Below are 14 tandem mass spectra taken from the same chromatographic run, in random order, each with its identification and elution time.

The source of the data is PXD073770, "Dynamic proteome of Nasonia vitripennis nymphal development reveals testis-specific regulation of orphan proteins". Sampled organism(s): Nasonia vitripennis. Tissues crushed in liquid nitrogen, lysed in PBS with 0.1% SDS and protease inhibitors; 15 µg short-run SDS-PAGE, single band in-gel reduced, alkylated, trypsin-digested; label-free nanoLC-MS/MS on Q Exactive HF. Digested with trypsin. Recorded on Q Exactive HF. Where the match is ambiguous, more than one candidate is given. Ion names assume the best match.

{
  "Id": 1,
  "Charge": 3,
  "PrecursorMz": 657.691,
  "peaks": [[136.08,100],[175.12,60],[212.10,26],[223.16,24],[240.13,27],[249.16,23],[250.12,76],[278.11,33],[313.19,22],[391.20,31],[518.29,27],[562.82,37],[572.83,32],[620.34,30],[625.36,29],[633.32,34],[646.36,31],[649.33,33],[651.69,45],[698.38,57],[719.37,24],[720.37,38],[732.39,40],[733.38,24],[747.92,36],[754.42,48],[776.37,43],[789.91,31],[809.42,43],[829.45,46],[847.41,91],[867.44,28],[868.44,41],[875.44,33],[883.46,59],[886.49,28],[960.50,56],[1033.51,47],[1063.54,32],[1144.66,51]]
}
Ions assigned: 175.12 [y1 +R], 518.29 [y4 +LTE], 633.32 [y5 +D], 732.39 [y6 +V], 847.41 [y7 +D], 960.50 [y8 +L], 754.42 [b6], 883.46 [b7 +E], 562.82 [b9(2+) +KL], 620.34 [b10(2+) +D], 651.69 [precursor-18(3+)]
Match: VRQQIEEKLDVDLTER
Match confidence: 99%
Eluted at 44.4 min

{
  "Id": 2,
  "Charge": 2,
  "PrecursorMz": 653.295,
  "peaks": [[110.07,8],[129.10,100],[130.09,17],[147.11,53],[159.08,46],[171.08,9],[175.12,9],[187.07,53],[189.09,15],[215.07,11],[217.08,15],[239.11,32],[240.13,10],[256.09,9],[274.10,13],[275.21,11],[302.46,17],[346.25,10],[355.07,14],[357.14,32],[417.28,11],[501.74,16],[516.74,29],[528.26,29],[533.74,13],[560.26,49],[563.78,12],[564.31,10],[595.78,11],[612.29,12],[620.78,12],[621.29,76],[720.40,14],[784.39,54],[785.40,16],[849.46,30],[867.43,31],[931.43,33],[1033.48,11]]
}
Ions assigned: 147.11 [y1 +K], 275.21 [y2 +K], 346.25 [y3 +A], 417.28 [y4 +A], 564.31 [y5 +M(ox)], 784.39 [y7 +GY], 931.43 [y8 +M(ox)], 516.74 [y9(2+) +T], 560.26 [y10(2+) +S], 595.78 [y11(2+) +A], 187.07 [b2 +DA], 274.10 [b3 +S], 129.10 [y1-18], 130.09 [y1-17], 720.40 [y7-64], 867.43 [y8-64], 528.26 [y10-64(2+)], 563.78 [y11-64(2+)], 256.09 [b3-18], 357.14 [b4-18], 159.08 [a2], 621.29 [precursor-64(2+)], 171.08 [int. ST-18], 189.09 [int. ST]
Match: DASTM(ox)GYM(ox)AAKK
Match confidence: 99%
Eluted at 10.9 min

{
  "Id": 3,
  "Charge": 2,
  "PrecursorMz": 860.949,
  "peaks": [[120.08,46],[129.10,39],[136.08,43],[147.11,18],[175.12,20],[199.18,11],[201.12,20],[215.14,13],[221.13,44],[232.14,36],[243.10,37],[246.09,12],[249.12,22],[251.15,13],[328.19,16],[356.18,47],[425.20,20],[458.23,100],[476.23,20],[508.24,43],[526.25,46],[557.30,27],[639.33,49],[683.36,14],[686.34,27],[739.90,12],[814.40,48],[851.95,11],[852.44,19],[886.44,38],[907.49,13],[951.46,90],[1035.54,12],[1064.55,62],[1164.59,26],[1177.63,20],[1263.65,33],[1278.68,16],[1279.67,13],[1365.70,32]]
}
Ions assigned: 175.12 [y1 +R], 232.14 [y2 +G], 458.23 [y4 +PE], 557.30 [y5 +V], 686.34 [y6 +E], 814.40 [y7 +Q], 951.46 [y8 +H], 476.23 [y8(2+)], 1064.55 [y9 +L], 1177.63 [y10 +L], 1278.68 [y11 +T], 1365.70 [y12 +S], 683.36 [y12(2+)], 739.90 [y13(2+) +L], 243.10 [b2 +(ac)-AE], 356.18 [b3 +L], 907.49 [b8], 1035.54 [b9 +Q], 1164.59 [b10 +E], 1263.65 [b11 +V], 425.20 [b4-18], 526.25 [b5-18], 639.33 [b6-18], 328.19 [a3], 851.95 [precursor-18(2+)], 852.44 [precursor-17(2+)], 201.12 [int. LS], 215.14 [int. TL], 251.15 [int. LH]
Match: (ac)-AELSTLLHQEVPEGR
Match confidence: 99%
Eluted at 81.0 min

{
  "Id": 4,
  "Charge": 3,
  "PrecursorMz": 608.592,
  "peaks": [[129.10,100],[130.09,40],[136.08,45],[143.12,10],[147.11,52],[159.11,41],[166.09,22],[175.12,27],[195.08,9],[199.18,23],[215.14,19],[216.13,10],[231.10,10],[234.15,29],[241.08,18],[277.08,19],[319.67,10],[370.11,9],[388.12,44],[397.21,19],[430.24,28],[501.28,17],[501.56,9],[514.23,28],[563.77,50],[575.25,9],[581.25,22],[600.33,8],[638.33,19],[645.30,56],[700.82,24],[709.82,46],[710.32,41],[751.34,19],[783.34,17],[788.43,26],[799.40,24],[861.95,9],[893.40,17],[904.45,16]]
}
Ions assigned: 147.11 [y1 +K], 234.15 [y2 +S], 397.21 [y3 +Y], 514.23 [y8(2+)], 563.77 [y9(2+) +V], 645.30 [y10(2+) +Y], 709.82 [y11(2+) +E], 783.34 [y12(2+) +M(ox)], 129.10 [y1-18], 130.09 [y1-17], 216.13 [y2-18], 700.82 [y11-18(2+)], 751.34 [y12-64(2+)], 241.08 [b2-18], 388.12 [b3-18], 231.10 [a2], 277.08 [int. EM(ox)], 136.08 [imm Y]
Match: EEM(ox)EYVERTEDYSK
Match confidence: 99%
Eluted at 28.9 min

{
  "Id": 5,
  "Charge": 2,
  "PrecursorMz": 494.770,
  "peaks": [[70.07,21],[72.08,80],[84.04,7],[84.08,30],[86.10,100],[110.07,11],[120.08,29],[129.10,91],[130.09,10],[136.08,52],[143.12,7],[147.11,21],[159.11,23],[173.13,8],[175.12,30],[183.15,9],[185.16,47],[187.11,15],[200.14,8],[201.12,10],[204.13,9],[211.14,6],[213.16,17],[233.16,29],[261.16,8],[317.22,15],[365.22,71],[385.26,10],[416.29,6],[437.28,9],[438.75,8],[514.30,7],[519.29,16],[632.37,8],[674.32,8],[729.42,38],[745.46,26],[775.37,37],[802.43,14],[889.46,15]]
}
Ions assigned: 147.11 [y1 +K], 204.13 [y2 +G], 317.22 [y3 +I], 416.29 [y4 +V], 802.43 [y8], 889.46 [y9 +S], 187.11 [b2 +VS], 129.10 [y1-18], 130.09 [y1-17], 159.11 [a2], 72.08 [imm V], 84.08 [imm K-17], 86.10 [imm L/I]
Match: VSGDDVVIGK
Match confidence: 99%
Eluted at 31.6 min

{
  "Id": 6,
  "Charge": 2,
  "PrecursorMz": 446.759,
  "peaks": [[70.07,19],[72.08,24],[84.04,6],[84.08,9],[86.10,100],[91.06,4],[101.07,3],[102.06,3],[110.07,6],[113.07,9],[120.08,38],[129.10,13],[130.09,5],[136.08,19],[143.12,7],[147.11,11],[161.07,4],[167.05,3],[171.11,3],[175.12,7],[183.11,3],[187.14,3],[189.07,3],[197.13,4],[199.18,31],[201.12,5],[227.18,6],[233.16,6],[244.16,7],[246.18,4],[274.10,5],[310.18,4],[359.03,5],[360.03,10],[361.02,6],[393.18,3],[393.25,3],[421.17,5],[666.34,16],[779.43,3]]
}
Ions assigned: 147.11 [y1 +K], 246.18 [y2 +V], 393.25 [y3 +F], 666.34 [y6 +SAD], 779.43 [y7 +L], 227.18 [b2 +IL], 129.10 [y1-18], 130.09 [y1-17], 199.18 [a2], 183.11 [int. LS-18], 201.12 [int. LS], 274.10 [int. SAD], 421.17 [int. SADF], 72.08 [imm V], 84.08 [imm K-17], 86.10 [imm L/I], 120.08 [imm F]
Match: ILSADFVK
Match confidence: 99%
Eluted at 50.2 min

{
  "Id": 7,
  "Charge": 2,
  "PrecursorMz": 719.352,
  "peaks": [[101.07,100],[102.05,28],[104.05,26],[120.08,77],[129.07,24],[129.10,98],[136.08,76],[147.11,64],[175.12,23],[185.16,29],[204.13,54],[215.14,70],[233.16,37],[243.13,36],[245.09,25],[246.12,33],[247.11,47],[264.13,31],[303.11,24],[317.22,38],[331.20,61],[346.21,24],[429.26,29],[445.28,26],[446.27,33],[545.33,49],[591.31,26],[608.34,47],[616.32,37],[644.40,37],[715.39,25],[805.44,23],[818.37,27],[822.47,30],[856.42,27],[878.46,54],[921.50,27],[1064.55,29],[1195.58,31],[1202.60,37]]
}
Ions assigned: 147.11 [y1 +K], 204.13 [y2 +G], 317.22 [y3 +L], 545.33 [y5 +VE], 644.40 [y6 +V], 921.50 [y8 +NY], 1195.58 [y10 +NC(cam)], 243.13 [b2 +LE], 129.10 [y1-18], 215.14 [a2], 102.05 [imm E], 136.08 [imm Y]
Match: LENC(cam)NYVVELGK
Match confidence: 90%
Eluted at 53.8 min

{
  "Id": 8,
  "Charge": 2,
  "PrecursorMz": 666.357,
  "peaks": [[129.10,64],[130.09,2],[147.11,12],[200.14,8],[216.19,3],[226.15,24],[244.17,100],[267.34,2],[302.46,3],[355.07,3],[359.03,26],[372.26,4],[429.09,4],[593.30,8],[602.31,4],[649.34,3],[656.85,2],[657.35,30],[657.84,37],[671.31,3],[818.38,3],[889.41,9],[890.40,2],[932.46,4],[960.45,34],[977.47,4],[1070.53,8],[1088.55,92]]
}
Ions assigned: 147.11 [y1 +K], 244.17 [y2 +P], 372.26 [y3 +K], 671.31 [b5], 818.38 [b6 +F], 889.41 [b7 +A], 960.45 [b8 +A], 1088.55 [b9 +K], 593.30 [b10(2+) +P], 129.10 [y1-18], 130.09 [y1-17], 226.15 [y2-18], 1070.53 [b9-18], 932.46 [a8], 657.35 [precursor-18(2+)], 657.84 [precursor-17(2+)], 200.14 [int. AK]
Match: QRQEEFAAKPK
Match confidence: 99%
Eluted at 10.8 min

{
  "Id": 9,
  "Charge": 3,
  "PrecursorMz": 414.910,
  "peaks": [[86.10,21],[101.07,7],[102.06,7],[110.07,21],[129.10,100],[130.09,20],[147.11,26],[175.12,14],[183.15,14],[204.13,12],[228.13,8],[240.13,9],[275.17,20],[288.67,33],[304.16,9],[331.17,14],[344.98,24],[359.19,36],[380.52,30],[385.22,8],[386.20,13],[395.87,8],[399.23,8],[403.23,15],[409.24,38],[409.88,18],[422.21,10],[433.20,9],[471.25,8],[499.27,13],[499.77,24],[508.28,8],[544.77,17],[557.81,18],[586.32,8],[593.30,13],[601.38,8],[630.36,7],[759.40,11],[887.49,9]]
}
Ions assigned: 147.11 [y1 +K], 204.13 [y2 +G], 275.17 [y3 +A], 403.23 [y4 +Q], 630.36 [y6 +NI], 759.40 [y7 +E], 887.49 [y8 +K], 508.28 [y9(2+) +Q], 557.81 [y10(2+) +V], 129.10 [y1-18], 130.09 [y1-17], 385.22 [y4-18], 386.20 [y4-17], 499.27 [y9-18(2+)], 499.77 [y9-17(2+)], 409.24 [precursor-17(3+)], 86.10 [imm L/I], 101.07 [imm Q], 102.06 [imm E]
Match: KVQKENIQAGK
Match confidence: 99%
Eluted at 6.5 min

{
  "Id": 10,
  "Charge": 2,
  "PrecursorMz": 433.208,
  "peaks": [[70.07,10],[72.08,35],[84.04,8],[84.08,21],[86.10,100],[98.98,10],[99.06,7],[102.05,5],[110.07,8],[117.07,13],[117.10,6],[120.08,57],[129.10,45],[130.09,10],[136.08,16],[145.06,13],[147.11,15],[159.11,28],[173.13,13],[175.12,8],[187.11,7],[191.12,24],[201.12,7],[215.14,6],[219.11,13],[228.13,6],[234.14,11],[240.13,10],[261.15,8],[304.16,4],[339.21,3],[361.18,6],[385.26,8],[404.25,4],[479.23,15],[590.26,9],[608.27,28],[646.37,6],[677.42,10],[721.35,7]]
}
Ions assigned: 147.11 [y1 +K], 234.14 [y2 +S], 479.23 [y4 +NM], 608.27 [y5 +E], 721.35 [y6 +I], 361.18 [y6(2+)], 145.06 [b2 +GS], 129.10 [y1-18], 130.09 [y1-17], 590.26 [y5-18], 240.13 [b3-18], 117.07 [a2], 84.04 [imm E-18], 84.08 [imm K-17], 86.10 [imm L/I], 102.05 [imm E]
Match: GSIENMSK
Match confidence: 99%
Eluted at 17.2 min

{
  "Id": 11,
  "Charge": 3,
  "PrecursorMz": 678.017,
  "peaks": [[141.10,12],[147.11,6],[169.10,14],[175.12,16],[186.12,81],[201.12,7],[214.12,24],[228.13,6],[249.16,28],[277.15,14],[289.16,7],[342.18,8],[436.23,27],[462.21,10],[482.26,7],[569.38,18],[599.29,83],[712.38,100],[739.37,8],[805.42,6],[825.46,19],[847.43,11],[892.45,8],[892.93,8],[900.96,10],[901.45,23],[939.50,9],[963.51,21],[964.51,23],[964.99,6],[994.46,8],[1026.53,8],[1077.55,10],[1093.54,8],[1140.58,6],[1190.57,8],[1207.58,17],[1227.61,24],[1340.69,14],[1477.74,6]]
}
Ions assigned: 175.12 [y1 +R], 289.16 [y2 +N], 436.23 [y3 +F], 599.29 [y4 +Y], 712.38 [y5 +L], 825.46 [y6 +I], 939.50 [y7 +N], 1026.53 [y8 +S], 1140.58 [y9 +N], 1227.61 [y10 +S], 1340.69 [y11 +L], 1477.74 [y12 +H], 739.37 [y12(2+)], 214.12 [b2 +NV], 342.18 [b3 +Q], 892.45 [b8], 1093.54 [b10 +NS], 1207.58 [b11 +N], 900.96 [y15-18(2+)], 901.45 [y15-17(2+)], 186.12 [a2], 201.12 [int. LS], 228.13 [int. VQ], 249.16 [int. LY-28], 277.15 [int. LY]
Match: NVQNVHLSNSNILYFNR
Match confidence: 99%
Eluted at 58.9 min

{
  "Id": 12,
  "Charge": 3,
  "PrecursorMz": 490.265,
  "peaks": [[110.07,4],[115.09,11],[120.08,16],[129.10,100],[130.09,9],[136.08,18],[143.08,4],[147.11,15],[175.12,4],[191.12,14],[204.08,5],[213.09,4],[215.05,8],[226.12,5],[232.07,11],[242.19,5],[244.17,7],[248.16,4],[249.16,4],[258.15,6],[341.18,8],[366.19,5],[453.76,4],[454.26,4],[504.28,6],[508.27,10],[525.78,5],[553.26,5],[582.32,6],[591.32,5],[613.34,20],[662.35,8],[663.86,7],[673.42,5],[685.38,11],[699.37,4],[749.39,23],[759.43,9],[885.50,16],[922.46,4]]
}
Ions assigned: 147.11 [y1 +K], 248.16 [y2 +T], 508.27 [y4 +PY], 922.46 [y8], 525.78 [y9(2+) +K], 582.32 [y10(2+) +L], 663.86 [y11(2+) +Y], 699.37 [y12(2+) +A], 143.08 [b2 +AA], 662.35 [b6], 129.10 [y1-18], 130.09 [y1-17], 115.09 [a2], 136.08 [imm Y]
Match: AAYLKDNGKPYTK
Match confidence: 99%
Eluted at 16.9 min

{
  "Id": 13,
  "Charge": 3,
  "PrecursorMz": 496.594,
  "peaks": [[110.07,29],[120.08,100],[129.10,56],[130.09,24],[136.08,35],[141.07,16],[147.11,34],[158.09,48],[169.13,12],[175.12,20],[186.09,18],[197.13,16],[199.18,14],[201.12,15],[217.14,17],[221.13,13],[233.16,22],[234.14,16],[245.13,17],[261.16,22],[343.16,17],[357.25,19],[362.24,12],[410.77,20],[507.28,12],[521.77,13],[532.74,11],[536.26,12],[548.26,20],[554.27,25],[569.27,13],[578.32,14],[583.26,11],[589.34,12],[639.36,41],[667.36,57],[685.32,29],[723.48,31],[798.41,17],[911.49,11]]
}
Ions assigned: 147.11 [y1 +K], 234.14 [y2 +S], 548.26 [y5 +ADQ], 685.32 [y6 +H], 343.16 [y6(2+)], 798.41 [y7 +L], 911.49 [y8 +L], 521.77 [y9(2+) +M], 186.09 [b2 +NA], 129.10 [y1-18], 130.09 [y1-17], 158.09 [a2], 217.14 [int. LM-28], 233.16 [int. FL-28], 245.13 [int. LM], 261.16 [int. FL], 110.07 [imm H], 120.08 [imm F]
Match: NAFLMLLHADQSK
Match confidence: 99%
Probably mixed in: RYFSLPPVVAPLK, charge 3, m/z 496.30; its peaks: 357.25 [y3], 554.27 [b4], 667.36 [b5], 723.48 [y7]
Eluted at 70.0 min

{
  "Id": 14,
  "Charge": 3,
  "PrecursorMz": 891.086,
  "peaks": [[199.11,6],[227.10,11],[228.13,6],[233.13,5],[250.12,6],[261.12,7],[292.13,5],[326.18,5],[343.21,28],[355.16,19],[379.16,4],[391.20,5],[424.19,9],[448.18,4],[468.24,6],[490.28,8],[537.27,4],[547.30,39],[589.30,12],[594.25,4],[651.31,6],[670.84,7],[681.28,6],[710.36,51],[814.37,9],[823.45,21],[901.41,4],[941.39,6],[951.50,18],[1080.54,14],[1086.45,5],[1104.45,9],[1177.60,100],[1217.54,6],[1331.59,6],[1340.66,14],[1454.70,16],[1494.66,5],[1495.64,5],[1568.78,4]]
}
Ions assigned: 343.21 [y3 +PAR], 490.28 [y4 +F], 547.30 [y5 +G], 710.36 [y6 +Y], 823.45 [y7 +L], 951.50 [y8 +Q], 1080.54 [y9 +E], 1177.60 [y10 +P], 589.30 [y10(2+)], 1340.66 [y11 +Y], 670.84 [y11(2+)], 1454.70 [y12 +N], 292.13 [b3 +GAY], 379.16 [b4 +S], 594.25 [b6 +SQ], 681.28 [b7 +S], 941.39 [b9 +PY], 1104.45 [b10 +Y], 1217.54 [b11 +I], 1331.59 [b12 +N], 1494.66 [b13 +Y], 326.18 [y3-17], 448.18 [b5-18], 1086.45 [b10-18], 199.11 [int. PE-28], 227.10 [int. PE], 228.13 [int. IN], 233.13 [int. PY-28], 261.12 [int. PY], 355.16 [int. PEQ], 391.20 [int. YIN], 424.19 [int. PYY], 468.24 [int. PEQL], 537.27 [int. PYYI], 651.31 [int. PYYIN]
Match: GAYSSQSPYYINYPEQLYGFPAR
Match confidence: 99%
Eluted at 81.5 min